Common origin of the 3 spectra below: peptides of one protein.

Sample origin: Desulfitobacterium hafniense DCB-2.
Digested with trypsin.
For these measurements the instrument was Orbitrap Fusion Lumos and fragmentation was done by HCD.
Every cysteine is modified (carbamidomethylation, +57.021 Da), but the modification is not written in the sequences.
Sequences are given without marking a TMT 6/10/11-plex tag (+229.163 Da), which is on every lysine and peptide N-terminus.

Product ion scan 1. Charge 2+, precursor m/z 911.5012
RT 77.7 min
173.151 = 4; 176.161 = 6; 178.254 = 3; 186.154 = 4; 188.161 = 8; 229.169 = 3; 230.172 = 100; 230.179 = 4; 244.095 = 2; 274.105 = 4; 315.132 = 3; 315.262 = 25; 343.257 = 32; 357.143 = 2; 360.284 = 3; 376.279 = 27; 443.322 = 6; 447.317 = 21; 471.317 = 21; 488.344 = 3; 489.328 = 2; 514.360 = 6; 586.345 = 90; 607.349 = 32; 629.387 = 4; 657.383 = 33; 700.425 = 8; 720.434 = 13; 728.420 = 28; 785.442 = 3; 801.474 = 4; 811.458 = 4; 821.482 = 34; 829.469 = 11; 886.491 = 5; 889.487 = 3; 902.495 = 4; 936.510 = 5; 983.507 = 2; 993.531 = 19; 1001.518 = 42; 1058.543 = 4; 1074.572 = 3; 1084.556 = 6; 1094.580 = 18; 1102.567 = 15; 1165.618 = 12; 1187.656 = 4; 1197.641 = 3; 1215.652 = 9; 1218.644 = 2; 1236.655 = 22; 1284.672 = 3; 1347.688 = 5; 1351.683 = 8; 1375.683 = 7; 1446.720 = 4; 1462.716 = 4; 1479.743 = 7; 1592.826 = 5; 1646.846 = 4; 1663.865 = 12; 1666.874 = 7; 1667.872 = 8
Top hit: LQDAATGDTLCAK
Estimated confidence: very high
Peak identities:
| m/z | ion |
|---|---|
| 230.172 | tag ion |
| 244.095 | int(QD) |
| 274.105 | int(TGD) |
| 315.132 | int(QDA) |
| 315.262 | a(1) |
| 343.257 | b(1) |
| 376.279 | y(1) |
| 443.322 | a(2) |
| 447.317 | y(2) |
| 471.317 | b(2) |
| 586.345 | b(3) |
| 607.349 | y(3) |
| 629.387 | a(4) |
| 657.383 | b(4) |
| 700.425 | a(5) |
| 720.434 | y(4) |
| 728.420 | b(5) |
| 801.474 | a(6) |
| 811.458 | b(6)-H2O |
| 821.482 | y(5) |
| 829.469 | b(6) |
| 886.491 | b(7) |
| 902.495 | prec-H2O^2 |
| 936.510 | y(6) |
| 983.507 | b(8)-H2O |
| 993.531 | y(7) |
| 1001.518 | b(8) |
| 1074.572 | a(9) |
| 1084.556 | b(9)-H2O |
| 1094.580 | y(8) |
| 1102.567 | b(9) |
| 1165.618 | y(9) |
| 1187.656 | a(10) |
| 1197.641 | b(10)-H2O |
| 1215.652 | b(10) |
| 1218.644 | y(10)-H2O |
| 1236.655 | y(10) |
| 1347.688 | a(11) |
| 1351.683 | y(11) |
| 1375.683 | b(11) |
| 1446.720 | b(12) |
| 1462.716 | y(12)-NH3 |
| 1479.743 | y(12) |

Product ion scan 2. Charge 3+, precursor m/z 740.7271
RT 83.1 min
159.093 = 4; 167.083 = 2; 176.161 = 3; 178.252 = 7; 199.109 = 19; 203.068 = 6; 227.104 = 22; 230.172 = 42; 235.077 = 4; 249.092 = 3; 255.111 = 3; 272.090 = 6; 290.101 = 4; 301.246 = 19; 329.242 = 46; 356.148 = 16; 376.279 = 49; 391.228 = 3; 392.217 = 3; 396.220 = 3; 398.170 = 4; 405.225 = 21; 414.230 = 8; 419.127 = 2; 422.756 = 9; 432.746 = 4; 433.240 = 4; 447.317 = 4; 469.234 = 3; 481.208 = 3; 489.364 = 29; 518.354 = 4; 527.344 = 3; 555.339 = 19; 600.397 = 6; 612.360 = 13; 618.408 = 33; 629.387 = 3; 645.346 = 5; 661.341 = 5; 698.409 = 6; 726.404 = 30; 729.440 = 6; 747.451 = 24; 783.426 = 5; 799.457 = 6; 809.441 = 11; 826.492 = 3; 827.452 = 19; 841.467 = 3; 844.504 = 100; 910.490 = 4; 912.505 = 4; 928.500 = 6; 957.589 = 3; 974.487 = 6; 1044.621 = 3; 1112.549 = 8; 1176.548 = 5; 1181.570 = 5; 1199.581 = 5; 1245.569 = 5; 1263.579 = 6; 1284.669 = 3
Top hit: VPEGNTM[+15.9949]SDSLPEEIK
Estimated confidence: very high
Peak identities:
| m/z | ion |
|---|---|
| 199.109 | int(PE-CO) |
| 203.068 | int(SD) |
| 227.104 | int(PE) |
| 230.172 | tag ion |
| 235.077 | int(M[+15.9949]S) |
| 249.092 | int(TM[+15.9949]) |
| 272.090 | int(SDS-H2O) |
| 290.101 | int(SDS) |
| 301.246 | a(1) |
| 329.242 | b(1) |
| 356.148 | int(PEE) |
| 376.279 | y(1) |
| 398.170 | int(PEGN) |
| 422.756 | y(5)^2 |
| 469.234 | int(LPEE) |
| 489.364 | y(2) |
| 527.344 | a(3) |
| 555.339 | b(3) |
| 600.397 | y(3)-H2O |
| 612.360 | b(4) |
| 618.408 | y(3) |
| 698.409 | a(5) |
| 726.404 | b(5) |
| 729.440 | y(4)-H2O |
| 747.451 | y(4) |
| 799.457 | a(6) |
| 809.441 | b(6)-H2O |
| 826.492 | y(5)-H2O |
| 827.452 | b(6) |
| 844.504 | y(5) |
| 910.490 | b(7)-CH4SO |
| 957.589 | y(6) |
| 974.487 | b(7) |
| 1044.621 | y(7) |
| 1112.549 | b(9)-CH4SO |
| 1176.548 | b(9) |
| 1199.581 | b(10)-CH4SO |
| 1245.569 | b(10)-H2O |
| 1263.579 | b(10) |

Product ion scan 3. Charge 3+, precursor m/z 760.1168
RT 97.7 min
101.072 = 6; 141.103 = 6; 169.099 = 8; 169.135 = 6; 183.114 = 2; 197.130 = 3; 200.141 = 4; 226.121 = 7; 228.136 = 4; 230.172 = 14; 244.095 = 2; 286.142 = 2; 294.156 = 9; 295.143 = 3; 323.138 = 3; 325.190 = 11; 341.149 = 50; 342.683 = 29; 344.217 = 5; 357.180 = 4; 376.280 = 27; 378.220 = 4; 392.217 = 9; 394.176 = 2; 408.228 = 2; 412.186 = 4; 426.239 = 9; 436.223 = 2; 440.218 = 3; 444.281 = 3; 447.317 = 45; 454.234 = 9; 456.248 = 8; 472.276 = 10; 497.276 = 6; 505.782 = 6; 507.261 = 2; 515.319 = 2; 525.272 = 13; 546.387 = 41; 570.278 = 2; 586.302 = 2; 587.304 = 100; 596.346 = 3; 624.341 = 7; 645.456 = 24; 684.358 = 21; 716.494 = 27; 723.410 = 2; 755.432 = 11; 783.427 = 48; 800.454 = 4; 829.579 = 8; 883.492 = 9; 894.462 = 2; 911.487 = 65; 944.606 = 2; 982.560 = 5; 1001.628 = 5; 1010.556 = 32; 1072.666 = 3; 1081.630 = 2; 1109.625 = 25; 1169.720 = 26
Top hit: NQDPVQVVPAGDIAVVAK
Estimated confidence: very high
Peak identities:
| m/z | ion |
|---|---|
| 101.072 | immonium Q |
| 141.103 | int(PA-CO) |
| 169.099 | int(PA) |
| 169.135 | int(PV-CO) |
| 197.130 | int(PV) |
| 200.141 | int(VQ-CO) |
| 226.121 | int(PAG) |
| 228.136 | int(VQ) |
| 230.172 | tag ion |
| 244.095 | int(QD) |
| 286.142 | int(GDI) |
| 325.190 | int(PVQ) |
| 341.149 | int(QDP) |
| 344.217 | b(1) |
| 357.180 | int(AGDI) |
| 376.280 | y(1) |
| 440.218 | int(QDPV) |
| 444.281 | a(2) |
| 447.317 | y(2) |
| 454.234 | int(PAGDI) |
| 472.276 | b(2) |
| 525.272 | int(PAGDIA) |
| 546.387 | y(3) |
| 570.278 | b(3)-NH3 |
| 587.304 | b(3) |
| 645.456 | y(4) |
| 684.358 | b(4) |
| 716.494 | y(5) |
| 755.432 | a(5) |
| 783.427 | b(5) |
| 829.579 | y(6) |
| 883.492 | a(6) |
| 894.462 | b(6)-NH3 |
| 911.487 | b(6) |
| 944.606 | y(7) |
| 982.560 | a(7) |
| 1001.628 | y(8) |
| 1010.556 | b(7) |
| 1072.666 | y(9) |
| 1081.630 | a(8) |
| 1109.625 | b(8) |
| 1169.720 | y(10) |

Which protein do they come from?
Elongation factor G (Dhaf_2972, B8FYS2).

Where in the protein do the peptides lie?
VPEGNTMSDSLPEEIK (42-57), NQDPVQVVPAGDIAVVAK (340-357), LQDAATGDTLCAK (358-370).

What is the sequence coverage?
7% (47 of 673 residues).